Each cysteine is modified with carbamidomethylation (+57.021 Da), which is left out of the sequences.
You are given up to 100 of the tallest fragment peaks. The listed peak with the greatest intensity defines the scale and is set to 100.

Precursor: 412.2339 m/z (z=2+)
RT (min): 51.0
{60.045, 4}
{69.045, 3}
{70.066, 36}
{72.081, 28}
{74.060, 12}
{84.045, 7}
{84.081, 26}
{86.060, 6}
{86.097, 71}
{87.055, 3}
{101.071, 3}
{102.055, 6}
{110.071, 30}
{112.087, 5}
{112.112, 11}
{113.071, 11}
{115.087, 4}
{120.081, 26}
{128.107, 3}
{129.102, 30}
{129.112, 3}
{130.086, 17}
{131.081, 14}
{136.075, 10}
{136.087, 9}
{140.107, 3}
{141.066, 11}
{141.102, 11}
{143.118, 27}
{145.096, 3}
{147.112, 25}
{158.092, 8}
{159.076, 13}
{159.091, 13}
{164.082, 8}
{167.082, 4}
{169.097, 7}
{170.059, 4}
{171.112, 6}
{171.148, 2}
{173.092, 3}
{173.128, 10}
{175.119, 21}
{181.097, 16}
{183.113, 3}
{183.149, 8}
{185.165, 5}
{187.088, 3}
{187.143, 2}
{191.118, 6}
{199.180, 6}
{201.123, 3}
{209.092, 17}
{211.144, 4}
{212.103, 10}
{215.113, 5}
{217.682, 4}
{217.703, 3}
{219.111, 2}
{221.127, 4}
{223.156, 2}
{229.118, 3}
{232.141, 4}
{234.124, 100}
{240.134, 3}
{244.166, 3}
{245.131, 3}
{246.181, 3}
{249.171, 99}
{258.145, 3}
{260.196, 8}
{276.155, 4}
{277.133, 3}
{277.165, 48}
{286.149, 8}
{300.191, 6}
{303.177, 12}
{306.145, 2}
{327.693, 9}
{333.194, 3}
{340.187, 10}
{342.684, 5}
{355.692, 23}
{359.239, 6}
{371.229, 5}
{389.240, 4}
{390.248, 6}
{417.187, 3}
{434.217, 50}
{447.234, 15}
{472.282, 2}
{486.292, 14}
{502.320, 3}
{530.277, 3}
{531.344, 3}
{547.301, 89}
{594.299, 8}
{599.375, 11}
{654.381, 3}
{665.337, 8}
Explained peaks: [(86.097, "imm(L/I)"), (110.071, "imm(H)"), (112.087, "imm(R-NH3)"), (112.112, "a1"), (129.112, "imm(R)"), (140.107, "b1"), (158.092, "y1-NH3"), (175.119, "y1"), (215.113, "y2-NH3"), (232.141, "y2"), (249.171, "a2"), (277.165, "b2"), (286.149, "y3-NH3"), (303.177, "y3"), (342.684, "y6 2+"), (390.248, "b3"), (417.187, "y4-NH3"), (434.217, "y4"), (530.277, "y5-NH3"), (547.301, "y5")]
Top hit: [+26.0157]-LHIMAGR (probable)
Matched intensity: 39%
Bonds covered: 6 of 6
Observed mass: 822.453 Da

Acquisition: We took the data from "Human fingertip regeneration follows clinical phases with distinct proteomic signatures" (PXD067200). The sample under study is from Homo sapiens. Conditions of this sample: material: wound fluid; clinical group: fingertip amputation wound; treatment: silicone finger cap. Cleavage enzyme: trypsin. Instrument of acquisition: Q Exactive HF.